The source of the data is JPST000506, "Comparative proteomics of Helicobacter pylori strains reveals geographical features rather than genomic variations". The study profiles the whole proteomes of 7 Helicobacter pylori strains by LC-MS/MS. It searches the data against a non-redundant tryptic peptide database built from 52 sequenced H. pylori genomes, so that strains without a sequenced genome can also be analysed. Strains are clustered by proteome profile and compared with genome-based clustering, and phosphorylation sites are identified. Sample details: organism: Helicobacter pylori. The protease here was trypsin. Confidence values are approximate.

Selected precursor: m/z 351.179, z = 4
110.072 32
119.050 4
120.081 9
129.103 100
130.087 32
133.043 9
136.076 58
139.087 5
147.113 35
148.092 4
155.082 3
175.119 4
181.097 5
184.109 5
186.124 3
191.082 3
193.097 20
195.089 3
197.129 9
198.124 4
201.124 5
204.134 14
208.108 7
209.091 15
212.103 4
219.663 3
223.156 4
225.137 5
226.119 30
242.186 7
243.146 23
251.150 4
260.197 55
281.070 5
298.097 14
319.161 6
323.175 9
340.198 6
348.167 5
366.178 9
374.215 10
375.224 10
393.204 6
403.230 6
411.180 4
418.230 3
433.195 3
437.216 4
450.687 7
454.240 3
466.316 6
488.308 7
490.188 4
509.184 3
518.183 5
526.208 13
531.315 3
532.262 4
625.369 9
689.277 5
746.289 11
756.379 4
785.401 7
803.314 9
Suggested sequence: KNPGGYC[Carbamidomethyl]HIDLK (99%)
Modifications: carbamidomethylation on C7; Molecular formula: C61H96N18O18S; Monoisotopic mass: 1400.6871 Da
Explained peaks: 147.113 is y1 +K; 260.197 is y2 +L; 375.224 is y3 +D; 488.308 is y4 +I; 625.369 is y5 +H; 785.401 is y6 +C[Carbamidomethyl]; 393.204 is y6 2+; 243.146 is b2 +KN; 340.198 is b3 +P; 454.240 is b5 +GG; 129.103 is y1-H2O; 130.087 is y1-NH3; 242.186 is y2-H2O; 225.137 is b2-H2O; 226.119 is b2-NH3; 323.175 is b3-NH3; 437.216 is b5-NH3; 155.082 is internal PG; 184.109 is internal NP-CO; 212.103 is internal NP; 223.156 is internal HI-CO; 251.150 is internal HI; 298.097 is internal C[Carbamidomethyl]H; 366.178 is internal HID; 411.180 is internal C[Carbamidomethyl]HI; 518.183 is internal GYC[Carbamidomethyl]H; 526.208 is internal C[Carbamidomethyl]HID; 110.072 is H immonium; 133.043 is C(cam) immonium; 136.076 is Y immonium